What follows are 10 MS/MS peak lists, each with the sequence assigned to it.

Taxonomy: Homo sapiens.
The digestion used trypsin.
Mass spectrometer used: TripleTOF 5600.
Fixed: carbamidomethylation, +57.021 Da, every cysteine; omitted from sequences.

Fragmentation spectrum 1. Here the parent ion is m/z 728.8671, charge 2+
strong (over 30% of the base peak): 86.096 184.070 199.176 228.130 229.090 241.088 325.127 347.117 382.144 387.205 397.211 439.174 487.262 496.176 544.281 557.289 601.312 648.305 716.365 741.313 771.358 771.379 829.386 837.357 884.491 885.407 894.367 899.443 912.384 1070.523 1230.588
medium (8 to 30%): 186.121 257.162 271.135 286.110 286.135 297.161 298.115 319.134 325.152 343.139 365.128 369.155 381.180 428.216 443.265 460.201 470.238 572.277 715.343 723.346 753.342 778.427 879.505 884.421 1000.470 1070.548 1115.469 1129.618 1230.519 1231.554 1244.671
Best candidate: LLCWLCTLSYK
Reliability: 0.90
Next best: none
Theoretical neutral mass: 1455.7254 Da
Precursor mass error: -4.0 ppm
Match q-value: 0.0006
Neutral mass: 1455.720 Da
Peak annotations: {"86.096": "L/I immonium", "387.205": "b3", "397.211": "y3", "771.379": "y6", "1070.523": "y8", "1230.588": "y9"}

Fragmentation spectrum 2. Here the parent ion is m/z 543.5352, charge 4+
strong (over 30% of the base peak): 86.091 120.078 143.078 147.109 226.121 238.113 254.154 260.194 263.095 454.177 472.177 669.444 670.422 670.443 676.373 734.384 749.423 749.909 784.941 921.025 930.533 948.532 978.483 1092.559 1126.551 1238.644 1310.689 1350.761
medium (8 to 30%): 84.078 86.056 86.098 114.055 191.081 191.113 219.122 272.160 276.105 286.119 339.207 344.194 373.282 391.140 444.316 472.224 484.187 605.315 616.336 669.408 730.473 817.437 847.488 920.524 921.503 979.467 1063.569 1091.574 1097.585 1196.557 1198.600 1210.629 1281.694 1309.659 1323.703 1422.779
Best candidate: [+42.0106]-ASMGTLAFDEYGRPFLIIK
Reliability: 0.90
Next best: none
Theoretical neutral mass: 2170.1133 Da
Precursor mass error: -0.7 ppm
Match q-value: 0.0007
From protein: T-complex protein 1 subunit epsilon (CCT5, P48643)
Location: 2-20
Species: Homo sapiens
Neutral mass: 2170.112 Da
Peak annotations: {"86.098": "L/I immonium", "114.055": "b1", "120.078": "F immonium", "260.194": "y2", "373.282": "y3", "472.177": "b5-H2O", "730.473": "y6", "749.423": "y12²⁺", "784.941": "y13²⁺", "1350.761": "y11"}

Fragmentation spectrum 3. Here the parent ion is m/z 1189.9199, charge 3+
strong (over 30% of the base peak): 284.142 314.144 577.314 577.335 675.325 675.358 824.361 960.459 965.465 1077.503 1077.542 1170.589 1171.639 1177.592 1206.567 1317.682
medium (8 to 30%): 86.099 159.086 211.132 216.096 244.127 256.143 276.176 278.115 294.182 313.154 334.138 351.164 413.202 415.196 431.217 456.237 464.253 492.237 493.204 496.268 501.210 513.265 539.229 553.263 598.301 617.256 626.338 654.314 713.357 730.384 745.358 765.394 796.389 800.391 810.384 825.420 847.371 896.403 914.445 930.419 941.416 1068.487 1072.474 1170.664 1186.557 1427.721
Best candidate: SGAYITCAPFNPAATESIATNIFPLLGDPTSENK
Reliability: 0.90
Next best: none
Theoretical neutral mass: 3566.7239 Da
Precursor mass error: +3.9 ppm
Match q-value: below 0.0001
From protein: Reticulon-4 (RTN4, Q9NQC3)
Location: 458-491
Species: Homo sapiens
Neutral mass: 3566.738 Da
Peak annotations: {"86.099": "L/I immonium", "216.096": "b3", "244.127": "y2-NH3", "415.196": "y8-H2O²⁺", "492.237": "b5", "496.268": "int. PLLGD", "675.325": "y6", "824.361": "b8", "847.371": "y8", "960.459": "y9", "1068.487": "b10", "1170.589": "y11", "1317.682": "y12"}

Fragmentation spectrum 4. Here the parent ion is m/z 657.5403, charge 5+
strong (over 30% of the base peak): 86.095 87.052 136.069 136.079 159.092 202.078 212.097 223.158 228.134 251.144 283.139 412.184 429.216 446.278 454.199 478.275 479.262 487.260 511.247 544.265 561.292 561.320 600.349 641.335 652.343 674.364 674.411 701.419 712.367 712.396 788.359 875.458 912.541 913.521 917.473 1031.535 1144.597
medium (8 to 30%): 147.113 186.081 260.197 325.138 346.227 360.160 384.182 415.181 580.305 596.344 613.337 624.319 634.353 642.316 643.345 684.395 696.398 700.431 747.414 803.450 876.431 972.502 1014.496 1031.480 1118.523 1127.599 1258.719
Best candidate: HLLNYAYNSNINVPNAEVLLNNEIDWLK
Reliability: 0.90
Next best: none
Theoretical neutral mass: 3282.6673 Da
Precursor mass error: -0.7 ppm
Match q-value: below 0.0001
From protein: Ubiquitin carboxyl-terminal hydrolase 9X (USP9X, Q93008)
Location: 1381-1408
Species: Homo sapiens
Neutral mass: 3282.665 Da
Peak annotations: {"86.095": "L/I immonium", "147.113": "y1", "159.092": "W immonium", "223.158": "a2", "260.197": "y2", "283.139": "int. PNA", "346.227": "b3-H2O", "412.184": "int. PNAE", "429.216": "b7-H2O²⁺", "446.278": "y3", "478.275": "b4", "511.247": "int. PNAEV", "624.319": "b5-NH3", "641.335": "b5", "712.367": "b6", "875.458": "b7", "917.473": "y7", "1014.496": "y8-NH3", "1031.535": "y8", "1144.597": "y9"}

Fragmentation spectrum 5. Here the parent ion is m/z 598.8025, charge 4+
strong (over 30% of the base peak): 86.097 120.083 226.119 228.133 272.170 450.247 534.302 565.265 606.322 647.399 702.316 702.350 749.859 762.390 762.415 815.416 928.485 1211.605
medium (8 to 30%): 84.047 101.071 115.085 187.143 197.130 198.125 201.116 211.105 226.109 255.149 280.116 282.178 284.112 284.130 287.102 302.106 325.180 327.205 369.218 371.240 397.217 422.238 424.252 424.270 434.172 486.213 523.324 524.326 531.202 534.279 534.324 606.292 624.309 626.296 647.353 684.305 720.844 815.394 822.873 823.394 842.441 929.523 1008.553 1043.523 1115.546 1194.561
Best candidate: INVPVPQFGGGDPADIIHDFQR
Reliability: 0.99
Next best: none
Theoretical neutral mass: 2391.1971 Da
Precursor mass error: -6.8 ppm
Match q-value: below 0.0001
From protein: Integral membrane protein 2C (ITM2C, Q9NQX7)
Location: 129-150
Species: Homo sapiens
Neutral mass: 2391.181 Da
Peak annotations: {"86.097": "L/I immonium", "101.071": "Q immonium", "120.083": "F immonium", "211.105": "b2-NH3", "228.133": "b2", "327.205": "b3", "422.238": "int. PVPQ", "424.252": "b4", "450.247": "y3", "523.324": "b5", "565.265": "y4", "606.322": "y10²⁺", "647.353": "int. PADIIH", "720.844": "y13²⁺", "815.416": "y6", "928.485": "y7", "1043.523": "y8", "1211.605": "y10"}

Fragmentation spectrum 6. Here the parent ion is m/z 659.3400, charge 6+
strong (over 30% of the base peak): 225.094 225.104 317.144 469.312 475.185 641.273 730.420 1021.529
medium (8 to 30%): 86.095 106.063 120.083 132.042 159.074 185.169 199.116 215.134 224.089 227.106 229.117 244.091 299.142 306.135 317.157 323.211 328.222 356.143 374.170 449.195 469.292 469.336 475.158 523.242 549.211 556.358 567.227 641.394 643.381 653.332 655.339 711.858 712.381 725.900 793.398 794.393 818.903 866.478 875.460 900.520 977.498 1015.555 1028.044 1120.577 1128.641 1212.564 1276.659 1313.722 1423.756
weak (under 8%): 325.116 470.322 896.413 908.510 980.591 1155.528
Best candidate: LVEWHQLDVSSFLDQVTGFLGEHGQLDGLSSSPPKK
Reliability: 0.90
Next best: none
Theoretical neutral mass: 3949.9850 Da
Precursor mass error: +2.9 ppm
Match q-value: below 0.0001
From protein: UBX domain-containing protein 7 (UBXN7, O94888)
Location: 239-274
Species: Homo sapiens
Neutral mass: 3949.996 Da
Peak annotations: {"86.095": "L/I immonium", "120.083": "F immonium", "185.169": "a2", "215.134": "y6³⁺", "323.211": "int. PPK", "469.312": "y4", "556.358": "y5", "643.381": "y6", "725.900": "y14²⁺", "730.420": "y7", "793.398": "b6", "818.903": "y16²⁺", "866.478": "y17-H2O²⁺", "875.460": "y17²⁺", "900.520": "y9", "977.498": "y19²⁺", "1015.555": "y10", "1021.529": "b8", "1028.044": "y20²⁺", "1120.577": "b9", "1128.641": "y11", "1276.659": "b11-H2O", "1313.722": "y13"}

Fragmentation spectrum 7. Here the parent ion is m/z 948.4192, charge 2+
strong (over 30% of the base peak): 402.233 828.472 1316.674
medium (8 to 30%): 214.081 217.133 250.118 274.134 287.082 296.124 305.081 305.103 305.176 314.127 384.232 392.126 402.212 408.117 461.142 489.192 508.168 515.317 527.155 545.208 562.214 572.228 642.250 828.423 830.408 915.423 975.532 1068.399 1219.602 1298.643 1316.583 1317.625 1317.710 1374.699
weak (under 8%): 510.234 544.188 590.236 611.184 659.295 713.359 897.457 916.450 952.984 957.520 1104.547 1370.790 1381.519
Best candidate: SCGSSTPDEFPTDIPGTK
Reliability: 0.90
Next best: none
Theoretical neutral mass: 1894.8255 Da
Precursor mass error: -0.9 ppm
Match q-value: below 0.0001
From protein: Eukaryotic translation initiation factor 2 subunit 3 (EIF2S3, P41091)
Location: 104-121
Species: Homo sapiens
Neutral mass: 1894.824 Da
Peak annotations: {"287.082": "b3-H2O", "305.176": "y3", "392.126": "b4", "402.233": "y4", "461.142": "b5-H2O", "515.317": "y5", "957.520": "y9-H2O", "975.532": "y9", "1068.399": "b10", "1104.547": "y10", "1219.602": "y11", "1298.643": "y12-H2O", "1381.519": "b13"}

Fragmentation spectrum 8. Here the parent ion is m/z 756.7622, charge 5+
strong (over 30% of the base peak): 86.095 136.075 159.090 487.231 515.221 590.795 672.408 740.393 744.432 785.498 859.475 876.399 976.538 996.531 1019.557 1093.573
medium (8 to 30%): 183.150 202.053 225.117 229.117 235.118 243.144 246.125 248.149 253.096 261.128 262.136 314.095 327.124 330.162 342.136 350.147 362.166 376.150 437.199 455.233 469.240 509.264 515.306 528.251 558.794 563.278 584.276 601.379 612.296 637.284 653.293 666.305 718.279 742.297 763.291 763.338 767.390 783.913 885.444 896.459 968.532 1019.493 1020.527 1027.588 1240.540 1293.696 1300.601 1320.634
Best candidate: VFDPSCGLPYYWNADTDLVSWLSPHDPNSVVTK
Reliability: 0.90
Next best: none
Theoretical neutral mass: 3778.7614 Da
Precursor mass error: +3.5 ppm
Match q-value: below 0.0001
From protein: Polyglutamine-binding protein 1 (PQBP1, O60828)
Location: 55-87
Species: Homo sapiens
Neutral mass: 3778.775 Da
Peak annotations: {"86.095": "L/I immonium", "136.075": "Y immonium", "159.090": "W immonium", "350.147": "int. PHD", "362.166": "b3", "528.251": "b5-H2O", "590.795": "y11²⁺", "740.393": "y13²⁺", "744.432": "y7", "783.913": "y14²⁺", "859.475": "y8", "876.399": "b8", "996.531": "y9", "1093.573": "y10", "1293.696": "y12"}

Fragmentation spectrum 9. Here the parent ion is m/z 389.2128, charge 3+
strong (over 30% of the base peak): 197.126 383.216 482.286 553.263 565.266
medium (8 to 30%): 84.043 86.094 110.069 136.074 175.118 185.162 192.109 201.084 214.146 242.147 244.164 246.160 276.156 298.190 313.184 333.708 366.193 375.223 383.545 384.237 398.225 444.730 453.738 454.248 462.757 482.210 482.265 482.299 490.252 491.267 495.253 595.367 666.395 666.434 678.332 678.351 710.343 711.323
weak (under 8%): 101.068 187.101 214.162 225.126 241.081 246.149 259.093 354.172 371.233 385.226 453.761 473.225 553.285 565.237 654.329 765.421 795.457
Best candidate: QLEEALVHAR
Reliability: 0.99
Next best: none
Theoretical neutral mass: 1164.6251 Da
Precursor mass error: -7.3 ppm
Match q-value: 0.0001
From protein: Cingulin-like protein 1 (CGNL1, Q0VF96)
Location: 875-884
Species: Homo sapiens
Neutral mass: 1164.617 Da
Peak annotations: {"84.043": "E-H2O immonium", "86.094": "L/I immonium", "110.069": "H immonium", "175.118": "y1", "192.109": "y3²⁺", "225.126": "b2-NH3", "241.081": "int. EE-H2O", "242.147": "b2", "246.160": "y2", "259.093": "int. EE", "298.190": "y5²⁺", "333.708": "y6²⁺", "354.172": "b3-NH3", "366.193": "y3-NH3", "383.216": "y3", "383.545": "prec-NH3³⁺", "398.225": "y7²⁺", "453.738": "y8-H2O²⁺", "462.757": "y8²⁺", "482.286": "y4", "553.263": "b5-H2O", "595.367": "y5", "666.395": "y6", "765.421": "b7-H2O", "795.457": "y7"}

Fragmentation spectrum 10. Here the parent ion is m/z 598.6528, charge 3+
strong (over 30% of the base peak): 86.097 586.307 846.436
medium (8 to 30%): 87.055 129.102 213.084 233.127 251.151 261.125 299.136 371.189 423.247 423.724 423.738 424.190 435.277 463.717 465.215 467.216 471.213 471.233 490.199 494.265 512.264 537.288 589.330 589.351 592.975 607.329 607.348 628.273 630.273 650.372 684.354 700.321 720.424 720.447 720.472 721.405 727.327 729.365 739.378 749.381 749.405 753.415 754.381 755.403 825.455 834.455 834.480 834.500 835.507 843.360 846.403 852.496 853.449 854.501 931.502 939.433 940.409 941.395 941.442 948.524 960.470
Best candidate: IALHTALNNPYYYLK
Reliability: 0.90
Next best: none
Theoretical neutral mass: 1792.9512 Da
Precursor mass error: -8.1 ppm
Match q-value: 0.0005
From protein: Origin recognition complex subunit 3 (ORC3, Q9UBD5)
Location: 597-611
Species: Homo sapiens
Neutral mass: 1792.937 Da
Peak annotations: {"86.097": "L/I immonium", "87.055": "N immonium", "129.102": "y1-H2O", "423.724": "y6²⁺", "435.277": "b4", "490.199": "int. YYY", "589.351": "b6-H2O", "592.975": "prec-NH3³⁺", "607.348": "b6", "720.447": "b7", "749.381": "y5", "834.480": "b8", "846.436": "y6", "931.502": "b9-NH3", "948.524": "b9", "960.470": "y7"}